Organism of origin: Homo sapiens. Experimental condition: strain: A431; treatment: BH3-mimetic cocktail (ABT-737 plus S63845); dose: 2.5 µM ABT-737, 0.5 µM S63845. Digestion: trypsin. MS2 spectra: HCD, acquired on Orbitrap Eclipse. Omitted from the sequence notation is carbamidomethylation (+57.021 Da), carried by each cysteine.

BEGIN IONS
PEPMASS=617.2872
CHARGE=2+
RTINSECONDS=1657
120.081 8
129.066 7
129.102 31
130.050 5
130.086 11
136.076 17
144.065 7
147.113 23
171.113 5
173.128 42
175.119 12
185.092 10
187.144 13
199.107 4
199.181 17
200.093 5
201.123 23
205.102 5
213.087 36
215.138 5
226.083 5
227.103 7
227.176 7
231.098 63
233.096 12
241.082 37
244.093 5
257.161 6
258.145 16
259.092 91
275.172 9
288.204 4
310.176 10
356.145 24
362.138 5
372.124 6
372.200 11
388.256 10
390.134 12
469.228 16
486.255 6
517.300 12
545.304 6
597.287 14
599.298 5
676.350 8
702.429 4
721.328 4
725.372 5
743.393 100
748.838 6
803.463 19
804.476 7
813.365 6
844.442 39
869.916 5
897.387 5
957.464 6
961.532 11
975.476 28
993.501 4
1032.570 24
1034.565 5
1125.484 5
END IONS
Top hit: [+42.0106]-SEMTPEELQK [high]
Modifications: acetylation on the N-terminus | Molecular formula: C51H84N12O21S | Error: +0.3 ppm | Explained intensity: 62% | Cleavages seen: 8 of 9 | Protein: Small nuclear ribonucleoprotein Sm D2 (SNRPD2, P62316) | Residues: 9-18 | Organism: Homo sapiens | Neutral mass: 1232.560 Da | Residues whose order the peaks leave open: P5-E6
Fragment matches: [(129.102, "y1-H2O"), (130.050, "b1"), (130.086, "y1-NH3"), (147.113, "y1"), (171.113, "internal TP-CO"), (199.107, "internal TP"), (205.102, "internal MT-CO"), (227.103, "internal PE"), (231.098, "a2"), (233.096, "internal MT"), (241.082, "b2-H2O"), (257.161, "y2-H2O"), (258.145, "y2-NH3"), (259.092, "b2"), (275.172, "y2"), (356.145, "internal PEE"), (362.138, "a3"), (372.124, "b3-H2O"), (372.200, "y6(2+)"), (388.256, "y3"), (390.134, "b3"), (469.228, "internal PEEL"), (517.300, "y4"), (597.287, "internal PEELQ"), (743.393, "y6"), (844.442, "y7"), (957.464, "y8-H2O"), (975.476, "y8")]